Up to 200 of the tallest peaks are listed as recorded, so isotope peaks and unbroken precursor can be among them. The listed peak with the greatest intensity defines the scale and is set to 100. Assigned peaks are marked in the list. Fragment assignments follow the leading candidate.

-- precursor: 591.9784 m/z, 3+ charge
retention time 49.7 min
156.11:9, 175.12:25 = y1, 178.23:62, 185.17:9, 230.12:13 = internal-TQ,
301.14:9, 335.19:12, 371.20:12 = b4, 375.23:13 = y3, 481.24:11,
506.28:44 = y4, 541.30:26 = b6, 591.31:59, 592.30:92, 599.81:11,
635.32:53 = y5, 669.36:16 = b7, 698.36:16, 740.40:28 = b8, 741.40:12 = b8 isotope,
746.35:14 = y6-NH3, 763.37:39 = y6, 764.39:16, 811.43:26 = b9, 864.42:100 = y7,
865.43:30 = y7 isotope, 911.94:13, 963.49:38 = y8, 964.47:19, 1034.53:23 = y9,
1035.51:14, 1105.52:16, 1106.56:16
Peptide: AGIEAVQAAVTQEMTVR [very strong, 99%]
Precursor error: +2.4 ppm
Cleavages seen: 11 of 16
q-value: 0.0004
Measured neutral mass: 1772.913 Da

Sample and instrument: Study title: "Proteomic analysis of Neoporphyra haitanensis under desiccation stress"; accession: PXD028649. The sample was sourced from Pyropia haitanensis. The study asks how the intertidal red alga Neoporphyra haitanensis responds at the protein level to desiccation and rehydration cycling. Thalli were air-dried to set relative water contents and then rehydrated. These runs compare fully hydrated thalli with thalli dried to 5% relative water content, using label-free proteomics. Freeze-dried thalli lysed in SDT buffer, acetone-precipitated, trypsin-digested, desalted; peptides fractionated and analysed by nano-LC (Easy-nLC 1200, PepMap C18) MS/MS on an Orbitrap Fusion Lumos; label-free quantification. Conditions of this sample: material: thalli; treatment: desiccation to 5% relative water content. Digested with trypsin. Fragment spectra were generated by HCD and measured on Orbitrap Fusion Lumos.